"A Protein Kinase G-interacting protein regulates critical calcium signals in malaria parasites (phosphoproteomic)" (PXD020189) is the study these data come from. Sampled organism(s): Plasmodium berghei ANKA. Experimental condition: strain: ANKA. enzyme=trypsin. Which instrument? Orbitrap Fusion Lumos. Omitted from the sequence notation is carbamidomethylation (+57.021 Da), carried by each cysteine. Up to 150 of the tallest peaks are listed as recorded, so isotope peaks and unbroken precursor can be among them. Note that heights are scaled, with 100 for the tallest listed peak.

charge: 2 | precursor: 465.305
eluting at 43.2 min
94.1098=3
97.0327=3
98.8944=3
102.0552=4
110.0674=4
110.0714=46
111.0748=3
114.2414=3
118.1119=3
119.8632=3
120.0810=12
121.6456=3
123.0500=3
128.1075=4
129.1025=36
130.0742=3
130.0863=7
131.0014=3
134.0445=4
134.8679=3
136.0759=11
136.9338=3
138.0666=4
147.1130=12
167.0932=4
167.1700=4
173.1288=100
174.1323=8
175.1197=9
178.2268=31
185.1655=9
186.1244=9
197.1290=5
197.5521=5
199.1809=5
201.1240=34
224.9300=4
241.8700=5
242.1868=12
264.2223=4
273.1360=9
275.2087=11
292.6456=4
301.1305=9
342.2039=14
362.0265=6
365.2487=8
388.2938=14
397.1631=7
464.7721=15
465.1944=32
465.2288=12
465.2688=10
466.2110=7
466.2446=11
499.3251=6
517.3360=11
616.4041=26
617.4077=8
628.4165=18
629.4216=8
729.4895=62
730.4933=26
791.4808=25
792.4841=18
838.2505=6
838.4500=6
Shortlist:
1) SILVELKK	99%
Modified residues: none
Calculated mass: 928.5957 Da
Explained intensity: 49%
Bond coverage: 6 of 7
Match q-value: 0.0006
Source protein: Cation transporting ATPase, putative (PBANKA_0211900, A0A509AGS0)
Protein's organism: Plasmodium berghei
Neutral mass: 928.595 Da
Residues whose order the peaks leave open: S1-I2
Labelled peaks:
147.11	y1 +K
275.21	y2 +K
388.29	y3 +L
517.34	y4 +E
616.40	y5 +V
729.49	y6 +L
365.25	y6^2
201.12	b2 +SI
129.10	y1-H2O
130.09	y1-NH3
499.33	y4-H2O
173.13	a2
242.19	int(LK)
342.20	int(LVE)
102.06	E immonium
174.13	a2 M+1
617.41	y5 M+1
730.49	y6 M+1